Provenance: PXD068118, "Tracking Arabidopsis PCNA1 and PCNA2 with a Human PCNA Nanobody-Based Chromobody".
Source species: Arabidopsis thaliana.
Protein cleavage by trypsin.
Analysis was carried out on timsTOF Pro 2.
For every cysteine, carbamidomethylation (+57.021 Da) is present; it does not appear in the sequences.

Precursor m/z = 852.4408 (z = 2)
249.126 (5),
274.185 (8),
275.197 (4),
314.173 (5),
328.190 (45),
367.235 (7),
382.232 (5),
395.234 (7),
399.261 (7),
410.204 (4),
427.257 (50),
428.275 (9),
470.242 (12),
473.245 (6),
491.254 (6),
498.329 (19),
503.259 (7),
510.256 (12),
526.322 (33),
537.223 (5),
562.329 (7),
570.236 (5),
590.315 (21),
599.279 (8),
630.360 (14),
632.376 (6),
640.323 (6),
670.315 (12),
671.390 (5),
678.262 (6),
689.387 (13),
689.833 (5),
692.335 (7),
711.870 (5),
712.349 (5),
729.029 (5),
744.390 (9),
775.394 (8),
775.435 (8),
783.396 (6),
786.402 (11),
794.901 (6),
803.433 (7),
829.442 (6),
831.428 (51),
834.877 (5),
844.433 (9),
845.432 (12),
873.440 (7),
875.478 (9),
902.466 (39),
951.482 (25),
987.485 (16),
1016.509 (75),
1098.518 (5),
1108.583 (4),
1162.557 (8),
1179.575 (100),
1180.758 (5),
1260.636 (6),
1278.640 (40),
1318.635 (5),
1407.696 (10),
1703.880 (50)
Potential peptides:
  Q[Ammonia-loss]VALDSGVPAIAEHEGK: speculative
Precursor neutral mass: 1702.867 Da
Peak assignments:
* 470.242 = y4
* 599.279 = y5
* 670.315 = y6
* 783.396 = y7
* 951.482 = y9
* 711.870 = y14²⁺
* 395.234 = b4
* 510.256 = b5
* 367.235 = a4